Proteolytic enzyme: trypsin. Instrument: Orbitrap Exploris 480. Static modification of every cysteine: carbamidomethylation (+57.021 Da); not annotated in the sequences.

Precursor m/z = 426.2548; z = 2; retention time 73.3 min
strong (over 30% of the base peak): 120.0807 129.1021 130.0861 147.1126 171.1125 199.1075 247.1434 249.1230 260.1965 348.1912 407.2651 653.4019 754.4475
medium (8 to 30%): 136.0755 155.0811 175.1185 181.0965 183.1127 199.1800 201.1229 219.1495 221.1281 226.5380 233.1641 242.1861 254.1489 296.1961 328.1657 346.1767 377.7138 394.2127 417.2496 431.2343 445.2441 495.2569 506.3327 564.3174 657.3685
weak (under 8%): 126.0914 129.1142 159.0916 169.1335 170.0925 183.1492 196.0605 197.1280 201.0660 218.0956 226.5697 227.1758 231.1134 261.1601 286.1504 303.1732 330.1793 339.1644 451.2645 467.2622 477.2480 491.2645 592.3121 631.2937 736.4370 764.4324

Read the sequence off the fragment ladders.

The uncharged mass of the precursor at m/z 426.2548 (2+) is 850.495 Da.

y series, C-terminal end first, starting from the mass of water plus a proton (19.018):
y1 147.1126: +128.0948 = K
y2 260.1965: +113.0839 = L/I
y3 407.2651: +147.0686 = F
y4 506.3327: +99.0676 = V
y5 653.4019: +147.0692 = F
y6 754.4475: +101.0456 = T
Subtracting the last y ion from MH+: 97.05 = P

The b-ion series, read from the N-terminus, with a start of 1.007 (one proton):
b2 199.1075: +198.1002 = tentatively P + T, order unknown
b3 346.1767: +147.0692 = F
b4 445.2441: +99.0674 = V
b5 592.3121: +147.0680 = F
From the end of the b ladder to the whole peptide (MH+, less water): 241.18 = tentatively K + L/I, order unknown

The matching sequence is PTFVFLK, which has a calculated mass of 850.495 Da. Telling L from I takes more than these masses.

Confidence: 0.99
Labelled peaks: immonium F = 120.0807 | y1-18 = 129.1021 | y1-17 = 130.0861 | y1 = 147.1126 | a2 = 171.1125 | b2-18 = 181.0965 | b2 = 199.1075 | FV-28 internal = 219.1495 | TF-28 internal = 221.1281 | TF-18 internal = 231.1134 | FL-28 internal = 233.1641 | y2-18 = 242.1861 | FV internal = 247.1434 | TF internal = 249.1230 | y2 = 260.1965 | FL internal = 261.1601 | b3-18 = 328.1657 | TFV-18 internal = 330.1793 | b3 = 346.1767 | TFV internal = 348.1912 | FVF internal = 394.2127 | y3 = 407.2651 | parent-18^2 = 417.2496 | b4 = 445.2441 | TFVF internal = 495.2569 | y4 = 506.3327 | a5 = 564.3174 | b5 = 592.3121 | y5 = 653.4019 | y6-18 = 736.4370 | y6 = 754.4475